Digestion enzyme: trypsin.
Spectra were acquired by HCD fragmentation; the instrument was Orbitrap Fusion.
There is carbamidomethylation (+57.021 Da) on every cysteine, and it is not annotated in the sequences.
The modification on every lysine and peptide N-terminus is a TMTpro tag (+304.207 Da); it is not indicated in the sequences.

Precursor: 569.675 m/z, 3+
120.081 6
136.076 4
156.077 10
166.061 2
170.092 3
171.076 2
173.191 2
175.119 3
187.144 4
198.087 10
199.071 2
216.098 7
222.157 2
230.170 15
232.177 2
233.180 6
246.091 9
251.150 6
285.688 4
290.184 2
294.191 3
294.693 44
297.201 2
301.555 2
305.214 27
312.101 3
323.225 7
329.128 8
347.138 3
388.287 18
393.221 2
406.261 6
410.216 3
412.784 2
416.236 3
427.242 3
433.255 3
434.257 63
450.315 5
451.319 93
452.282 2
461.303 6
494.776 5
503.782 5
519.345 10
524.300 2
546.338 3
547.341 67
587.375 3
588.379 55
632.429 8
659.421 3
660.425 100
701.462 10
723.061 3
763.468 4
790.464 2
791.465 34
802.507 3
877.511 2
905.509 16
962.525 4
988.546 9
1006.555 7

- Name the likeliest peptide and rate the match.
  EILMNTLHK (confident, 99%)

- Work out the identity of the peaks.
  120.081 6 n/a
136.076 4 n/a
156.077 10 n/a
166.061 2 n/a
170.092 3 n/a
171.076 2 n/a
173.191 2 n/a
175.119 3 n/a
187.144 4 n/a
198.087 10 int(NT-H2O)
199.071 2 n/a
216.098 7 int(NT)
222.157 2 n/a
230.170 15 n/a
232.177 2 n/a
233.180 6 n/a
246.091 9 int(MN)
251.150 6 int(LH)
285.688 4 n/a
290.184 2 n/a
294.191 3 n/a
294.693 44 y2^2+
297.201 2 n/a
301.555 2 n/a
305.214 27 intact tag
312.101 3 n/a
323.225 7 n/a
329.128 8 int(MNT-H2O)
347.138 3 int(MNT)
388.287 18 n/a
393.221 2 n/a
406.261 6 a1
410.216 3 n/a
412.784 2 n/a
416.236 3 n/a
427.242 3 n/a
433.255 3 n/a
434.257 63 b1
450.315 5 n/a
451.319 93 y1
452.282 2 n/a
461.303 6 n/a
494.776 5 n/a
503.782 5 n/a
519.345 10 a2
524.300 2 y6^2+
546.338 3 n/a
547.341 67 b2
587.375 3 n/a
588.379 55 y2
632.429 8 a3
659.421 3 n/a
660.425 100 b3
701.462 10 y3
723.061 3 n/a
763.468 4 a4
790.464 2 n/a
791.465 34 b4
802.507 3 y4
877.511 2 a5
905.509 16 b5
962.525 4 n/a
988.546 9 b6-H2O
1006.555 7 b6

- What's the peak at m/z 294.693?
  At m/z 294.693: y2^2+, corresponding to the last 2 residues (HK), charge 2+.

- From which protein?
  von Willebrand factor A domain-containing protein 8 (Vwa8, A0A0G2K3W1), residues 1013 to 1021 (other genes whose proteins hold it: 1).